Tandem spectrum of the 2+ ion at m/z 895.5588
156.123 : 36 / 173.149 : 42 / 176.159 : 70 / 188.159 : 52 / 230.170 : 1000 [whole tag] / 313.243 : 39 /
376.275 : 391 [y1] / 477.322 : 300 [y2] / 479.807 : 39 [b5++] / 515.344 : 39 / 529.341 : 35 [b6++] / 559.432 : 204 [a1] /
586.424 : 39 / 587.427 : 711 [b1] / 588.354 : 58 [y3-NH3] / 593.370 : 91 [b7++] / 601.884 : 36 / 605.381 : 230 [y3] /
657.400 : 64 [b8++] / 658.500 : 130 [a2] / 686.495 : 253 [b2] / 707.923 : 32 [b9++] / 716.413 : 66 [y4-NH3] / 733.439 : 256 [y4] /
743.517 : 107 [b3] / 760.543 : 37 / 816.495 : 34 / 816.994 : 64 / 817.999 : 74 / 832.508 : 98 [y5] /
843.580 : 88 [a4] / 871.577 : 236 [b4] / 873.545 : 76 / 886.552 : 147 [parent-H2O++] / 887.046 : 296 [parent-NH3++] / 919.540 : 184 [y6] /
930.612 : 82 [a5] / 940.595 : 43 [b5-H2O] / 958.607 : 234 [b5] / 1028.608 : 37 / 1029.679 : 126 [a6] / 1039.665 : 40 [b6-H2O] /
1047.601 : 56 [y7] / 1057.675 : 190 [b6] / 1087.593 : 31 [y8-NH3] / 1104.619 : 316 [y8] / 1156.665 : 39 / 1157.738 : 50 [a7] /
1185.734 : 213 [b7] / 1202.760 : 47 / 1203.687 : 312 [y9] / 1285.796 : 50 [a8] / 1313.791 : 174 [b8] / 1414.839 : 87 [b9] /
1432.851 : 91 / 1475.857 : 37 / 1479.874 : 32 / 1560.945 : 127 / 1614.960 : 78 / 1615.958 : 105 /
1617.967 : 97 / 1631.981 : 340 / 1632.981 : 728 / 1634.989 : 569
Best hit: (+229.16)-K(+229.16)VGQSVQQTK(+229.16)
Certainty: 99%
Other contenders: none in contention
Formula: C70[13C]12H143N18[15N]3O22 | Calculated monoisotopic mass: 1789.1030 Da | Precursor mass error: +0.0 ppm | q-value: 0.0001 | Stretches of unproven order: none

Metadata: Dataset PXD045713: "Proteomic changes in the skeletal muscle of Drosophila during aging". The analysed material came from Drosophila melanogaster. Recorded for this sample: run type: fraction series; strain: w1118; material: thorax (skeletal muscle), male; mixed conditions: age 1 week and 8 weeks; fraction: 6. Enzyme: trypsin. Which instrument and fragmentation? Orbitrap Fusion and HCD.